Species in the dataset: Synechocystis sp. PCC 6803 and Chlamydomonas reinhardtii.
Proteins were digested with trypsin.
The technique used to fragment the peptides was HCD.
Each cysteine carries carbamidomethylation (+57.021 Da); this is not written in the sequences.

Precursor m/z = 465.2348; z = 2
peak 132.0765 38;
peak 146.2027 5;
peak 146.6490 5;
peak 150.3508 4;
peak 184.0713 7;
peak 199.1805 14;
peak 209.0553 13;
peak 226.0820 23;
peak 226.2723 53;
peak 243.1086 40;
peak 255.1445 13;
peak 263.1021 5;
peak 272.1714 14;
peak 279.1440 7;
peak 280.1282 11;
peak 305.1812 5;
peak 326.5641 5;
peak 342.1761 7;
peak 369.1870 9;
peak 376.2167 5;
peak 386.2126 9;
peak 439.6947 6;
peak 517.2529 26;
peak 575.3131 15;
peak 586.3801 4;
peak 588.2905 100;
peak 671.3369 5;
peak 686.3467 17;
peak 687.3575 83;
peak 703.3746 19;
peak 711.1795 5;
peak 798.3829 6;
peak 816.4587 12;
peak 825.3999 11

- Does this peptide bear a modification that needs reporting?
  No reportable modification.

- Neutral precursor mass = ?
  Take the m/z, subtract 1.00728, multiply what remains by 2, and you get 928.455 Da.

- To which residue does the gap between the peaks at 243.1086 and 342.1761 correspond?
  The residue matching the gap of 99.0675 is valine (V), residue mass 99.0684.

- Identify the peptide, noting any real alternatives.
  NQVAMNPR, probability 0.99

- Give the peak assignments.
  272.1714 y2 +PR, 386.2126 y3 +N, 517.2529 y4 +M, 588.2905 y5 +A, 687.3575 y6 +V, 243.1086 b2 +NQ, 342.1761 b3 +V, 255.1445 y2-NH3, 369.1870 y3-NH3, 798.3829 y7-NH3, 226.0820 b2-NH3

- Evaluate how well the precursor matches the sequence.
  We calculate m/z 465.2347, so the error is +0.2 ppm.

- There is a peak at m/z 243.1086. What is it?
  It is b2 at m/z 243.1086: the first 2 residues (NQ), charge 1+.

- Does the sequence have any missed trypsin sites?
  None present.

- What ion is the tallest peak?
  m/z 588.2905 = y5; the last 5 residues (AMNPR), charge 1+.